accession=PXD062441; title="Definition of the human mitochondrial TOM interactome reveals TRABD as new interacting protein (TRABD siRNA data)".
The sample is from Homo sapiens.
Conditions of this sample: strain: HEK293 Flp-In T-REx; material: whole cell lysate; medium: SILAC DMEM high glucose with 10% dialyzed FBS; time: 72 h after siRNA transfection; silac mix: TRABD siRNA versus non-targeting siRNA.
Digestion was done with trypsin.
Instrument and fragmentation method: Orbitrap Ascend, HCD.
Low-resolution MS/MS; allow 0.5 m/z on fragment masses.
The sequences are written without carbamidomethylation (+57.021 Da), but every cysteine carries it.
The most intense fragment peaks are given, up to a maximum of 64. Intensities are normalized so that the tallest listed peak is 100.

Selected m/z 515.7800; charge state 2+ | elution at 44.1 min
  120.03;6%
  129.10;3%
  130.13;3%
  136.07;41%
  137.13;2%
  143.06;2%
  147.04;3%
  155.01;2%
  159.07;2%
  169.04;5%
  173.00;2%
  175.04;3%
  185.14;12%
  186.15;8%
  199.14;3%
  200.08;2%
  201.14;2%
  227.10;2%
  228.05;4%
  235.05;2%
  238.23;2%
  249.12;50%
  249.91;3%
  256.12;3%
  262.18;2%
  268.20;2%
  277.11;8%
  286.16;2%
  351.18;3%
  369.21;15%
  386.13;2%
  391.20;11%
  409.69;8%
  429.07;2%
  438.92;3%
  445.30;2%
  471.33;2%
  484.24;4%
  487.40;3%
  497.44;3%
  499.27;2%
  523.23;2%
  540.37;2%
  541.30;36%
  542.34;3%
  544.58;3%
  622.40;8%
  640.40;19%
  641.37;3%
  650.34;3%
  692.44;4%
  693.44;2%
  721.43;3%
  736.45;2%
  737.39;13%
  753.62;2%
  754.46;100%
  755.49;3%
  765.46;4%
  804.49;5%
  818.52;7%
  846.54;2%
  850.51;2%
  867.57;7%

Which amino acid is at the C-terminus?
R, that is, arginine.

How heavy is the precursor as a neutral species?
1029.545 Da = 2 × (m/z − 1.00728).

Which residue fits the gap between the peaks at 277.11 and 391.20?
Difference 114.09, in line with asparagine (N) (residue mass 114.04).

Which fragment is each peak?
{"y1": 185.14, "y2-H2O": 238.23, "a2": 249.12, "y2": 256.12, "b2": 277.11, "y3-H2O": 351.18, "y3": 369.21, "b3": 391.20, "y4": 484.24, "y5-H2O": 523.23, "y5": 541.30, "y5 iso1": 542.34, "y6-H2O": 622.40, "y6": 640.40, "y6 iso1": 641.37, "y7-NH3": 737.39, "y7": 754.46, "y7 iso1": 755.49, "y8-NH3": 850.51, "y8": 867.57}

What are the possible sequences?
#1 YINVGDLAR(+10): 99%

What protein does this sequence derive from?
Adenylate kinase isoenzyme 6 (AK6, Q9Y3D8), residues 31 to 39.

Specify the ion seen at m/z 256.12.
m/z 256.12 = y2; the last 2 residues (AR), charge 1+.

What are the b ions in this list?
b2 and b3.

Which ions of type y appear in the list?
y1, y2, y3, y4, y5, y6, y7 and y8.